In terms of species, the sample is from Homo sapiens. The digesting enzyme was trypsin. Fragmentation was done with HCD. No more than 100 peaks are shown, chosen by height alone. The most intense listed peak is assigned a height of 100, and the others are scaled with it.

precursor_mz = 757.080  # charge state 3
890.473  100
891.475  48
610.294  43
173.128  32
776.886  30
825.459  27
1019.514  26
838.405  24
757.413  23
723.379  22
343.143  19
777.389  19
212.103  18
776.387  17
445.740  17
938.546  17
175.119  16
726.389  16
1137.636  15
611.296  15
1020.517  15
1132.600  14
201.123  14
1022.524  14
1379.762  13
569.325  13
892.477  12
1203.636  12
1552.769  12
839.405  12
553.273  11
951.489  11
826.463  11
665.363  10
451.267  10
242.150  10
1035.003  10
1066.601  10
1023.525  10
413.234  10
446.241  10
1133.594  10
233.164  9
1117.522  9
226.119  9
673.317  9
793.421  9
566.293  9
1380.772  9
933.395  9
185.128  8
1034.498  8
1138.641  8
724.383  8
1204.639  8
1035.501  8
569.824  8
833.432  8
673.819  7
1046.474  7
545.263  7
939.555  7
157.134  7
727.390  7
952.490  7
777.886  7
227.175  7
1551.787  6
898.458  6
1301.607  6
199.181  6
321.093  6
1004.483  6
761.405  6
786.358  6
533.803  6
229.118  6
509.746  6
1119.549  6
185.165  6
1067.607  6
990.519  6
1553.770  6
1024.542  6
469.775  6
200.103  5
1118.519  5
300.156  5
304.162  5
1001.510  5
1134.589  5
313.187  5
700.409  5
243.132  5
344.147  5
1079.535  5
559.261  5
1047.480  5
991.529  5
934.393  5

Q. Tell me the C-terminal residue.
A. It is arginine (R).

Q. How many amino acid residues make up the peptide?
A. Residue count: 19.

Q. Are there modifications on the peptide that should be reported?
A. No, none to report.

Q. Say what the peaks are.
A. 890.47 y7, 891.48 y7 iso1, 825.46 b7, 1019.51 y8, 776.39 y6-NH3, 445.74 y7++, 938.55 b8, 175.12 y1, 726.39 b6, 1137.64 b10, 1020.52 y8 iso1, 1132.60 y9, 1379.76 b12, 569.33 b10++, 892.48 y7 iso2, 1203.64 y10, 826.46 b7 iso1, 665.36 y5, 451.27 y3, 1066.60 b9, 413.23 b7++, 446.24 y7++ iso1, 1133.59 y9 iso1, 793.42 y6, 566.29 y4, 1380.77 b12 iso1, 1138.64 b10 iso1, 1204.64 y10 iso1, 569.82 b10++ iso1, 939.56 b8 iso1, 727.39 b6 iso1, 533.80 b9++, 1067.61 b9 iso1, 469.78 b8++, 1001.51 y8-H2O, 1134.59 y9 iso2, 313.19 internal LQA

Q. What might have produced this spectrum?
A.
1) LRAQQEVLQALEPQVDYLR - very high

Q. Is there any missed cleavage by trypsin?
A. Uncut after R2; total 1.